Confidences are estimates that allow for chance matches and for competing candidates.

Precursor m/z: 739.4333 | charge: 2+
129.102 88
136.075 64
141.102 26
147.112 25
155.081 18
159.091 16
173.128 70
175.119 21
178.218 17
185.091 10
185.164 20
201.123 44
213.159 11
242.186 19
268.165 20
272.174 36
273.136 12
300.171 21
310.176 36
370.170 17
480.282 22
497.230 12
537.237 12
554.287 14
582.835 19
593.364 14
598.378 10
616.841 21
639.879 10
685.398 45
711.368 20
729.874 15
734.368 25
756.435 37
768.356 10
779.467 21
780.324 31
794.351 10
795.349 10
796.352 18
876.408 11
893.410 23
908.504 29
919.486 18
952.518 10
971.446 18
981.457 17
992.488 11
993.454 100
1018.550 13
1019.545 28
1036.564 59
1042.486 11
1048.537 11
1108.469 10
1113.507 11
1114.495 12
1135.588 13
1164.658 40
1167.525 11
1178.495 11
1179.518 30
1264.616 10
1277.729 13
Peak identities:
129.102,y1-H2O
136.075,Y immonium
147.112,y1
173.128,a2
201.123,b2
310.176,y2
480.282,y4
582.835,y10^2+
593.364,y5
779.467,y7
908.504,y8
1018.550,y9-H2O
1019.545,y9-NH3
1036.564,y9
1164.658,y10
First choice: SIIKQESVLGLYK
Posterior probability: 99%
Also possible: none found
Molecular formula: C68H116N16O20
Matched intensity: 39%
Cleavages seen: 9 of 12
From protein: Mitochondrial basic amino acids transporter (SLC25A29, Q8N8R3)
Protein's organism: Homo sapiens
Neutral mass: 1476.852 Da
Stretches of unproven order: S1-I2, S7-V8, G10-L11

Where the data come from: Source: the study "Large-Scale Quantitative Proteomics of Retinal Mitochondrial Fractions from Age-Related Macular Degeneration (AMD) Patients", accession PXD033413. Sample organism: Homo sapiens. Experimental condition: material: retinal pigment epithelium, organelle-enriched fraction; clinical group: no AMD (Minnesota Grading System stage 1). Peptides were produced with trypsin as the protease. Spectrometer: Orbitrap Fusion Lumos.